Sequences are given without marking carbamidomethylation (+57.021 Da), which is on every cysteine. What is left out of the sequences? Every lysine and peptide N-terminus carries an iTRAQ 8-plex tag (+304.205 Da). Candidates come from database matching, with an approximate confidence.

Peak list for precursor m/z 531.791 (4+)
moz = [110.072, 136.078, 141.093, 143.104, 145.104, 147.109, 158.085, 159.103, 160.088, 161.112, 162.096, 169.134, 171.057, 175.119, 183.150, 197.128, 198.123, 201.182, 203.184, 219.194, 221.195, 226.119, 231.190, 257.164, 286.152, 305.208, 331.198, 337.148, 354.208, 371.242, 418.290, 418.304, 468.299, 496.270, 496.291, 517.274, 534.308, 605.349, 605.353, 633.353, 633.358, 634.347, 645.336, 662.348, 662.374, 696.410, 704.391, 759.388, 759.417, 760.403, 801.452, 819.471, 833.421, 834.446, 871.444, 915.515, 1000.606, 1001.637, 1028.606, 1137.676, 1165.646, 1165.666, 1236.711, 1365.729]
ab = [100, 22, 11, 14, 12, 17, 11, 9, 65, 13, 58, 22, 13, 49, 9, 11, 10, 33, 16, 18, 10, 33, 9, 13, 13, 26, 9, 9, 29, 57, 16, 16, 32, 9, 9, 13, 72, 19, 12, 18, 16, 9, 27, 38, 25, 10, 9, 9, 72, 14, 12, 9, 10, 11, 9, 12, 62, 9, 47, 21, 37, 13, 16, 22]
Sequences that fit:
  LDERPIHAEPQYPVR, probability 99%
Calculated mass: 2123.1430 Da | Organism: Mus musculus | Observed mass: 2123.135 Da | Order not fixed by the main ion series: D2-E3, R4-P5, P10-Q11, P13-V14
Ion assignments:
175.119,y1+
371.242,y3+
534.308,y4+
759.417,y6+
418.290,b1+
662.374,b3+
915.515,b5+
1028.606,b6+
1165.666,b7+
1236.711,b8+
1365.729,b9+
257.164,y2-NH3+
354.208,y3-NH3+
517.274,y4-NH3+
645.336,y5-NH3+
871.444,y7-NH3+
801.452,b4-NH3+
1000.606,a6+
1137.676,a7+
169.134,int. PV-CO
197.128,int. PV
198.123,int. PQ-CO
226.119,int. PQ
286.152,int. ER
496.291,int. ERPI
110.072,immonium H
136.078,immonium Y

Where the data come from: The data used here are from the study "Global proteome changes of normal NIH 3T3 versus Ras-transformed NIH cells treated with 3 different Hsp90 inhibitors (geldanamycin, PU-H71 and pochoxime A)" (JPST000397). Origin (species): Mus musculus. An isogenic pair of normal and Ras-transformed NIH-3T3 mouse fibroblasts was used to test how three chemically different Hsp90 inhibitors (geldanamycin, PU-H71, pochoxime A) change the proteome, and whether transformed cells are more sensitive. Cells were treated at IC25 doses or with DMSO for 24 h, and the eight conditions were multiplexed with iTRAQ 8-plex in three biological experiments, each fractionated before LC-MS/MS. Conditions of this sample: material: cultured fibroblast cells; time: 24 h treatment; medium: DMEM with 10% fetal bovine serum; mixed in run: normal NIH-3T3 and Ras-transformed NIH-3T3 cells treated with vehicle (DMSO), geldanamycin, PU-H71 or pochoxime A. Proteins were digested with trypsin. Mass spectrometer: TripleTOF 5600.